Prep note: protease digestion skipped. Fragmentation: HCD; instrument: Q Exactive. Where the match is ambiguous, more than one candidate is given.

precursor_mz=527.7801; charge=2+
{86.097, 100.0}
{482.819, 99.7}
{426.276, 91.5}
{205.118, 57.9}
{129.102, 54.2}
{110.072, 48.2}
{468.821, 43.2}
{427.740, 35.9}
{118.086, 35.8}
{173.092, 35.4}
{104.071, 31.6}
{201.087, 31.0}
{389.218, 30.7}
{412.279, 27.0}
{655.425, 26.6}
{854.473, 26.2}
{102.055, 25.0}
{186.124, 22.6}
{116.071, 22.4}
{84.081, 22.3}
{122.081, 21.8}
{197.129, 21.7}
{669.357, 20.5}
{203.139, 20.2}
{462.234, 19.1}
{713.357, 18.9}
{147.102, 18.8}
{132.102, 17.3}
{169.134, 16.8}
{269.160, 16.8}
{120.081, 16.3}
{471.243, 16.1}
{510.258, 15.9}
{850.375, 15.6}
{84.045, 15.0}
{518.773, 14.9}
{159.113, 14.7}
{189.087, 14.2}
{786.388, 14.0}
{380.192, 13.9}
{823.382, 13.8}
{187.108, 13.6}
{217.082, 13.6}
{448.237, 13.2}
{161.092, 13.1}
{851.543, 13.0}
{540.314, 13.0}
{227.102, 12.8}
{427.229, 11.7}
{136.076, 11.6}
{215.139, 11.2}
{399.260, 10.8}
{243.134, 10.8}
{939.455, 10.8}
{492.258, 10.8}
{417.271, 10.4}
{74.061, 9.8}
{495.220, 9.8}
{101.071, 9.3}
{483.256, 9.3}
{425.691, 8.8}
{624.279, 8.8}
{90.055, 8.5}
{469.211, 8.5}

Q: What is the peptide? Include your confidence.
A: AEGKELGTHL - 99%

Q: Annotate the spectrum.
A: 74.061 imm(T); 84.045 imm(E-18); 84.081 imm(K-17); 86.097 imm(L/I); 102.055 imm(E); 110.072 imm(H); 132.102 y1; 173.092 a2; 201.087 b2; 269.160 y2; 427.229 y4; 427.740 y8^2; 462.234 b9^2; 483.256 y9-18^2; 492.258 y9^2; 518.773 p-18^2; 540.314 y5; 669.357 y6; 854.473 y8

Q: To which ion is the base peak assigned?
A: Ion imm(L/I) is the peak at m/z 86.097: the immonium ion of leucine or isoleucine.

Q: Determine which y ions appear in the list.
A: y1, y2, y4, y5, y6, y8 and y9.

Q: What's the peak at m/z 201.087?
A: m/z: 201.087 | Ion: b2 | Description: the first 2 residues (AE), charge 1+

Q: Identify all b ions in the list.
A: b2 and b9.